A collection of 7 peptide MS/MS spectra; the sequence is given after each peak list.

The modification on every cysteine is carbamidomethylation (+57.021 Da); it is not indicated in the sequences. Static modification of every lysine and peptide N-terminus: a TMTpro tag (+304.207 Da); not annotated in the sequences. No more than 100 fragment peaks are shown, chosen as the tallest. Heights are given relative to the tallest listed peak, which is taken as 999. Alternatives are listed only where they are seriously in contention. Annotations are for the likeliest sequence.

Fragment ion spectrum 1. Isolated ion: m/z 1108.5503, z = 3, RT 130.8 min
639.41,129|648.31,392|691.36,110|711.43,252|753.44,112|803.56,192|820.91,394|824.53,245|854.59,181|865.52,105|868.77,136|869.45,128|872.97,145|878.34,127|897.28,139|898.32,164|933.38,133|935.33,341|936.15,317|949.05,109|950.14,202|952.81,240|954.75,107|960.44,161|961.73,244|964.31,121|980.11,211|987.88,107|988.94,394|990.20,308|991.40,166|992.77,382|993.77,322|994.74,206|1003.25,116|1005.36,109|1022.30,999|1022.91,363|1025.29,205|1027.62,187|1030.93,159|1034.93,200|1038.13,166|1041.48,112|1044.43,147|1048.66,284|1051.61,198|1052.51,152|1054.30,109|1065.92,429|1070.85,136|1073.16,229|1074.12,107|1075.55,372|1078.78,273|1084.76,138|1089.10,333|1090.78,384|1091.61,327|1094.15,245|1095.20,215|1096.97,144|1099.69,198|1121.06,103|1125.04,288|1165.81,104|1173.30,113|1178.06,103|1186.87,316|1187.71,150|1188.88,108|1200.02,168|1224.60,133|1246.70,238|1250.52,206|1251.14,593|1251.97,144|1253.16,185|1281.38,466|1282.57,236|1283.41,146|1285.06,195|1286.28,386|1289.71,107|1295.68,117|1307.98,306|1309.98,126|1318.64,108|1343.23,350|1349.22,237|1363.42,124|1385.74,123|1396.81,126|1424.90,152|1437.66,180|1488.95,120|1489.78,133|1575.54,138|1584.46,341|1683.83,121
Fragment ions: y3 = 639.41 | b8^2 = 648.31 | y4 = 753.44 | b4 = 803.56 | b11^2 = 820.91 | y5 = 824.53 | b14^2 = 1022.30 | b6 = 1051.61 | b6 iso1 = 1052.51 | b15^2 or y7 = 1065.92 | b17^2 = 1186.87 | b18^2 = 1250.52 | b19^2 = 1286.28 | b8 = 1295.68 | y20^2 = 1318.64 | b20^2 = 1343.23 | y10 or b9 = 1396.81 | y12 = 1683.83
Candidates, best first:
1. LRNDTFEDTEDTWDSELQANTSK (prob. 99%)
Calculated mass: 3322.6087 Da
Matched intensity: 23%
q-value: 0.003
Order taken from the database: L1-N3, T5-F6, E7-D8, T9-D11, T12-D14, S15-L17, T21-K23

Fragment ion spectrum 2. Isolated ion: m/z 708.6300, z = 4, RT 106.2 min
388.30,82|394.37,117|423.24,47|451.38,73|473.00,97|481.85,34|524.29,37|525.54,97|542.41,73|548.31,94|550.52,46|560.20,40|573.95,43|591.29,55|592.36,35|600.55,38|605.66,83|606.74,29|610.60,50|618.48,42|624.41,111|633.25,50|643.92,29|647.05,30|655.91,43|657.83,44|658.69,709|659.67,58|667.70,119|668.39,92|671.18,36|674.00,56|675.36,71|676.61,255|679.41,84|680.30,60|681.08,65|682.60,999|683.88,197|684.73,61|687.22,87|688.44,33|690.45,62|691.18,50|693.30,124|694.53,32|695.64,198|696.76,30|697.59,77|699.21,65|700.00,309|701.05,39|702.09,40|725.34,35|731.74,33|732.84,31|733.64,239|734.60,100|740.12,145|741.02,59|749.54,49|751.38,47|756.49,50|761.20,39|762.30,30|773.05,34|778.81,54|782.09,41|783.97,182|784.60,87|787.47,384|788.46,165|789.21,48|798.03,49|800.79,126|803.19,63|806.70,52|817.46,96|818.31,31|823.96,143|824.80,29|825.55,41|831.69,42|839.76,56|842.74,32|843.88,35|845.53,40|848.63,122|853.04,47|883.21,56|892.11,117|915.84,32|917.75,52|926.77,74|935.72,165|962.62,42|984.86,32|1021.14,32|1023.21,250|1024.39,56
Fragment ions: y7^2 = 394.37 | y5 = 591.29 | b10-H2O^2 or y14^3 = 624.41 | b4 = 679.41 | b11^2 = 683.88 | y6 = 690.45 | y10^2 = 733.64 | y11^2 = 783.97 | y7 = 787.47 | y7 iso1 = 788.46 | y12^2 = 848.63 | y13^2 = 892.11 | y14^2 = 935.72 | b7 = 962.62 | b14^2 = 1023.21
Candidates, best first:
1. SISSPSVSSETMDKPVDLSTR (prob. 99%)
Calculated mass: 2830.4879 Da
Matched intensity: 25%
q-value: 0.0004
Order taken from the database: S1-S4, P5-V7, M12-K14, D17-R21

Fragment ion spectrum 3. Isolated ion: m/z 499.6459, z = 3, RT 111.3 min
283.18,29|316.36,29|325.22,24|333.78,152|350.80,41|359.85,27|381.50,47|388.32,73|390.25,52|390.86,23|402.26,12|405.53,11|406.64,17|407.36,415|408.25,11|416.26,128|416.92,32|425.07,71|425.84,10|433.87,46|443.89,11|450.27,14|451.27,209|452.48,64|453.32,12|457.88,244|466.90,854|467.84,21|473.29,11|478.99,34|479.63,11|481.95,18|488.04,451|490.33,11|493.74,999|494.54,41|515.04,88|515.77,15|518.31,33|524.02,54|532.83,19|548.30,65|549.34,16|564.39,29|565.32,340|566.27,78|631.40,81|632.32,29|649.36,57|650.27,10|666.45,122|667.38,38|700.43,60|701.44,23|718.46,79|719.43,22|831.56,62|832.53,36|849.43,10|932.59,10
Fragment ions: y2^2 = 283.18 | y3^2 = 333.78 | b4^2 = 359.85 | y4^2 = 390.25 | b5-H2O^2 = 407.36 | b5^2 = 416.26 | y5^2 = 433.87 | y1 = 451.27 | b6-H2O^2 = 457.88 | b6^2 = 466.90 | precursor-H2O^3 = 493.74 | b7-H2O^2 = 515.04 | b2 = 518.31 | y2-NH3 = 548.30 | y2-NH3 iso1 = 549.34 | y2 = 565.32 | y2 iso1 = 566.27 | b3 = 631.40 | b3 iso1 = 632.32 | y3-NH3 = 649.36 | y3-NH3 iso1 = 650.27 | y3 = 666.45 | y3 iso1 = 667.38 | b4-H2O = 700.43 | b4 = 718.46 | b4 iso1 = 719.43 | b5 = 831.56 | b5 iso1 = 832.53 | b6 = 932.59
Candidates, best first:
1. NVLSLTNK (prob. 99%)
Calculated mass: 1495.9219 Da
Matched intensity: 78%
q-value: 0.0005
Order taken from the database: N1-V2

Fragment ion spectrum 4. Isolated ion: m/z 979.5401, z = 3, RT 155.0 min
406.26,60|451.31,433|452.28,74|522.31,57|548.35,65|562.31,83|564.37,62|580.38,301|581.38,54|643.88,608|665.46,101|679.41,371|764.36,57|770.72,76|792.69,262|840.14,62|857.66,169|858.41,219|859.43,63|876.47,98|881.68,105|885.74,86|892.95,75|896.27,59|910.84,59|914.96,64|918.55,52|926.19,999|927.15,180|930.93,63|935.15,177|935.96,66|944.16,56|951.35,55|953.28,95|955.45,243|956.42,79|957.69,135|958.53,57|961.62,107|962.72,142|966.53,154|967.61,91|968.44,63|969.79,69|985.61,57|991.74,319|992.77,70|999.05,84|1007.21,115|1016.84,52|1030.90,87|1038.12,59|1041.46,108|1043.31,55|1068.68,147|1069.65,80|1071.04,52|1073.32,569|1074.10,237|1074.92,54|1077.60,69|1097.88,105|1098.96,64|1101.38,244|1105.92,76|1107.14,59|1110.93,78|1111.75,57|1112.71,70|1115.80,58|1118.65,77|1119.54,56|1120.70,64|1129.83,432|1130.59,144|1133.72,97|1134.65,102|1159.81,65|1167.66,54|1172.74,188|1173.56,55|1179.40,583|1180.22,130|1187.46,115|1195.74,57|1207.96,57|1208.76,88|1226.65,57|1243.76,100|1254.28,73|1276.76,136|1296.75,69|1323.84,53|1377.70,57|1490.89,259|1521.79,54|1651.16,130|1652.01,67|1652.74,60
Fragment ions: b1 = 406.26 | y1 = 451.31 | y1 iso1 = 452.28 | y2-H2O = 562.31 | y2 = 580.38 | y2 iso1 = 581.38 | y3 = 679.41 | y11^2 = 792.69 | b14-H2O^2 = 876.47 | b14^2 = 885.74 | b15-H2O^2 = 926.19 | b15^2 = 935.15 | y5 = 955.45 | y5 iso1 = 956.42 | b16^2 = 991.74 | y6 = 1068.68 | y6 iso1 = 1069.65 | b17^2 = 1073.32 | b18^2 = 1129.83 | b8 = 1133.72 | y7 = 1167.66 | b19^2 = 1179.40 | y19-H2O^2 = 1208.76 | b20^2 = 1243.76 | b9 = 1296.75 | b12-H2O = 1521.79
Candidates, best first:
1. TPLDLAAFYGDAETVLYLVEK (prob. 99%)
Calculated mass: 2935.6080 Da
Matched intensity: 45%
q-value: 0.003
Order taken from the database: P2-F8, D11-T14

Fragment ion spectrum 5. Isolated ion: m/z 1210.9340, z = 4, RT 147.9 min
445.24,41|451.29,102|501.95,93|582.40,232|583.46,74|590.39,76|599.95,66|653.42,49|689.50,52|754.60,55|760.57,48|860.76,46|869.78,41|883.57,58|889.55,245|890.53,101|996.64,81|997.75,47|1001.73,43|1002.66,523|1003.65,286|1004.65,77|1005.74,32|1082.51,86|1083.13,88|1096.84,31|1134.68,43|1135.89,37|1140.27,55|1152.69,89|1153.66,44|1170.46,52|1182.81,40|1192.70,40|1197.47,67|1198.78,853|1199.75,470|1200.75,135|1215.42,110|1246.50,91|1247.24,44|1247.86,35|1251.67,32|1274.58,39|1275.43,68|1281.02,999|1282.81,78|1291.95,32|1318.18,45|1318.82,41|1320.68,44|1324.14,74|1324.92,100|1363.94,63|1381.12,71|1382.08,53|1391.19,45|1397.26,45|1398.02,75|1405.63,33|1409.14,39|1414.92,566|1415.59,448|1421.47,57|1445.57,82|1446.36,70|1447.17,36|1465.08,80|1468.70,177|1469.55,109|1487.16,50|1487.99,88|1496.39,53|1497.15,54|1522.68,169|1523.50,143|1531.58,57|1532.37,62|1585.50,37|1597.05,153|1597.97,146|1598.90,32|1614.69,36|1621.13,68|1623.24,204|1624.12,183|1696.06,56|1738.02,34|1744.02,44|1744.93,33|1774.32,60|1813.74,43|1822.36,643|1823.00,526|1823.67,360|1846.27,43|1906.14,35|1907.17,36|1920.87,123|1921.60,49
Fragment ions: y1 = 451.29 | b7^2 = 501.95 | y2 = 582.40 | y2 iso1 = 583.46 | b3 = 590.39 | y3 = 653.42 | b4 = 689.50 | y4 = 754.60 | b5 = 760.57 | y5 = 883.57 | b6 = 889.55 | b6 iso1 = 890.53 | y6 = 996.64 | y6 iso1 = 997.75 | b7 = 1002.66 | b7 iso1 = 1003.65 | y25^3 = 1082.51 | y8-H2O = 1134.68 | y8 = 1152.69 | y8 iso1 = 1153.66 | b21-H2O^2 = 1192.70 | b9 = 1198.78 | b9 iso1 = 1199.75 | y29^3 = 1215.42 | b23^2 = 1468.70 | b13 = 1597.05 | b13 iso1 = 1597.97 | y25^2 = 1623.24 | y29^2 = 1822.36 | y15 = 1906.14 | y15 iso1 = 1907.17
Candidates, best first:
1. AVDVAELPVPPGFPPIQGLEATKPTQQSLVGVLETAMK (prob. 99%)
Calculated mass: 4839.7282 Da
Matched intensity: 43%
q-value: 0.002
Order taken from the database: A1-D3, P8-V9, P10-F13, P14-K23, P24-V30, G31-V32

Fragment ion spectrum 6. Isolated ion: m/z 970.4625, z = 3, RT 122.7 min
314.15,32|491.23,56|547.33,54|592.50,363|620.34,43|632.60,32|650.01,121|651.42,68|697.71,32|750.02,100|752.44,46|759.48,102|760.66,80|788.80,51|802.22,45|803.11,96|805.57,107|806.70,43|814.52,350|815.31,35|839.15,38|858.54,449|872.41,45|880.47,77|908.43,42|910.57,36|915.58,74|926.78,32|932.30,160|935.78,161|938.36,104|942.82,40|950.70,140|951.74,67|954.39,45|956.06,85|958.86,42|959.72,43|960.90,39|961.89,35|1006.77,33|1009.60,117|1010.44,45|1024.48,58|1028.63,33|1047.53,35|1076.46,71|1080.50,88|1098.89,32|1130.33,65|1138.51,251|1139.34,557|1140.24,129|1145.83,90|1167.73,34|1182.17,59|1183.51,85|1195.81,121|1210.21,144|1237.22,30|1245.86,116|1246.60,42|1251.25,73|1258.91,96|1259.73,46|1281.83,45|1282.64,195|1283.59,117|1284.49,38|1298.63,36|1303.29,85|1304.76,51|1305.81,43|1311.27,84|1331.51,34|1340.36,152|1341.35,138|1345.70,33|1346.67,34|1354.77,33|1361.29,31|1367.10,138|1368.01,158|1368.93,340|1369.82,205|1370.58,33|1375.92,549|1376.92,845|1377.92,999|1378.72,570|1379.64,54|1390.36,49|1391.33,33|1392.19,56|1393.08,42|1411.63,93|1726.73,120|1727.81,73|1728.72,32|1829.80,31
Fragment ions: y4 = 491.23 | y7^2 = 592.50 | y5 = 620.34 | y8^2 = 650.01 | b3 = 651.42 | y10^2 = 750.02 | b4 = 752.44 | y11-H2O^2 = 805.57 | y11^2 = 814.52 | b5 = 880.47 | y13^2 = 915.58 | b6 = 1009.60 | b6 iso1 = 1010.44 | b7 = 1080.50 | y17^2 = 1130.33 | b15^2 = 1145.83 | b8 = 1167.73 | y7 = 1183.51 | y18^2 = 1195.81 | b16^2 = 1210.21 | b17^2 = 1245.86 | b9 = 1282.64 | b9 iso1 = 1283.59 | y8 = 1298.63 | b18^2 = 1311.27 | b19^2 = 1368.01 | b10 = 1411.63 | b13 = 1726.73 | b13 iso1 = 1727.81 | y13 = 1829.80
Candidates, best first:
1. SQMTQEASDEAEDMKEAMNR (prob. 99%)
Calculated mass: 2908.3498 Da
Matched intensity: 28%
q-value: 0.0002
Order taken from the database: S1-Q2, A11-E12, M14-K15

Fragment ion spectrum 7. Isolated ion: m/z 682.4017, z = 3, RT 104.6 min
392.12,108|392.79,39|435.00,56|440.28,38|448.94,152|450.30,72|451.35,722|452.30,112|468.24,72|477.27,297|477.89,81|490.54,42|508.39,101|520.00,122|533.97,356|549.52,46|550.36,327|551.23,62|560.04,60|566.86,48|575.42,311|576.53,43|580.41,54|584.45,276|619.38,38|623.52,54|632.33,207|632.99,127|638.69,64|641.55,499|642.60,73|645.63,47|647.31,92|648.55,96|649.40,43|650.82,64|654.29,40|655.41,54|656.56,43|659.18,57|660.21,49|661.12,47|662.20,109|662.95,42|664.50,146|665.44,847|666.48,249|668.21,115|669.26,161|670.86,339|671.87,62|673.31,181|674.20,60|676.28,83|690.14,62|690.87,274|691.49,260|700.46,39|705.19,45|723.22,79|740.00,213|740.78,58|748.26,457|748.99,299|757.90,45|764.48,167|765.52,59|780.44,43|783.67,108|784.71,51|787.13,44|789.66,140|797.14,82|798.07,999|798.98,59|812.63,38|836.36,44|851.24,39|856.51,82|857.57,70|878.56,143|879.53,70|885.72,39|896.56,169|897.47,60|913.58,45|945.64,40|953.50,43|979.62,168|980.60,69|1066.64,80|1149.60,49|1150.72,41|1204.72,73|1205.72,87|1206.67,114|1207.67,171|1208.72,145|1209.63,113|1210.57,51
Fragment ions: b5^2 = 448.94 | y1 = 451.35 | y1 iso1 = 452.30 | b6^2 = 477.27 | b7^2 = 533.97 | y2 = 550.36 | y2 iso1 = 551.23 | y8^2 = 575.42 | b8^2 = 584.45 | b9-H2O^2 or y9^2 = 632.33 | b9^2 = 641.55 | y3 = 665.44 | y3 iso1 = 666.48 | b10^2 = 690.87 | b11^2 = 748.26 | y4 = 764.48 | b12^2 = 798.07 | y5 = 878.56 | b5 = 896.56 | b5 iso1 = 897.47 | b6 = 953.50 | y6 = 979.62 | y6 iso1 = 980.60 | b7 = 1066.64
Candidates, best first:
1. HNINIGITNVDVK (prob. 99%)
Calculated mass: 2044.1926 Da
Matched intensity: 53%
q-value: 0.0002
Order taken from the database: H1-I5

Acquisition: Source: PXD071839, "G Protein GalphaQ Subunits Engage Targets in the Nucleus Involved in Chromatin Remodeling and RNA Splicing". Sample source (organism): Homo sapiens. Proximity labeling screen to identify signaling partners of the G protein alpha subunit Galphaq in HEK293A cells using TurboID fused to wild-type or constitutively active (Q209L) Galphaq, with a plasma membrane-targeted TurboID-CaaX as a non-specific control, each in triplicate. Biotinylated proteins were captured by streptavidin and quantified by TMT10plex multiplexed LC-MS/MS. Experimental condition: strain: HEK293A; material: cells; extract: streptavidin pulldown of biotinylated proteins; multiplexed conditions: Galphaq(Q209L)-TurboID, Galphaq(wild type)-TurboID, TurboID-CaaX control. For digestion, trypsin was used. Data were collected with CID fragmentation on Orbitrap Fusion. Fragment m/z values are accurate only to about 0.5.